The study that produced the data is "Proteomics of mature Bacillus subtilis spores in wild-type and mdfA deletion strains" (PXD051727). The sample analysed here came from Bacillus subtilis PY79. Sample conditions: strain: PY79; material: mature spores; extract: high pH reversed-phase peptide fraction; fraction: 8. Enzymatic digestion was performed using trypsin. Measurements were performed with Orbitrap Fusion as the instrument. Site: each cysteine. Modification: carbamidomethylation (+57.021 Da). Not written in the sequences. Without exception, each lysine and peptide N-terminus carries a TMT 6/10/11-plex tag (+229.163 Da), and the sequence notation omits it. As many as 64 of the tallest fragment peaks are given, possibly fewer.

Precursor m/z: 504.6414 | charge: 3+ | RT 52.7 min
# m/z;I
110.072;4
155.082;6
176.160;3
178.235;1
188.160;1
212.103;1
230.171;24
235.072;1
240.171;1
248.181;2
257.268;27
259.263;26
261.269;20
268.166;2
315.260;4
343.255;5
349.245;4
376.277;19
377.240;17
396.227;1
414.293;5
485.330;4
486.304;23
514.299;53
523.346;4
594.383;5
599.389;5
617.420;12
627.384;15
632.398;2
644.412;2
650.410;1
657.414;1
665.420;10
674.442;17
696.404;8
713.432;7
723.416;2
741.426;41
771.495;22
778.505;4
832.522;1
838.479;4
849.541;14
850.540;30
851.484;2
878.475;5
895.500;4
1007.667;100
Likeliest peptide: FHLNPGLQK, very strong, 99%
Modified residues: only the fixed ones | Formula: C65[13C]8H116N16[15N]2O16 | Calculated mass: 1510.9026 Da | Mass error: -0.1 ppm | Bonds covered: 7 of 8 | Species: Bacillus subtilis | Measured neutral mass: 1510.902 Da | Residues whose order the peaks leave open: L7-Q8
Assignments: 110.07 immonium H | 155.08 PG internal | 212.10 NP internal | 230.17 tag ion | 268.17 PGL internal | 349.25 a1 | 376.28 y1 | 377.24 b1 | 396.23 PGLQ internal | 486.30 a2 | 514.30 b2 | 599.39 a3 | 617.42 y3 | 627.38 b3 | 657.41 y4-NH3 | 674.44 y4 | 713.43 a4 | 723.42 b4-H2O | 741.43 b4 | 771.50 y5 | 838.48 b5 | 878.48 b6-NH3 | 895.50 b6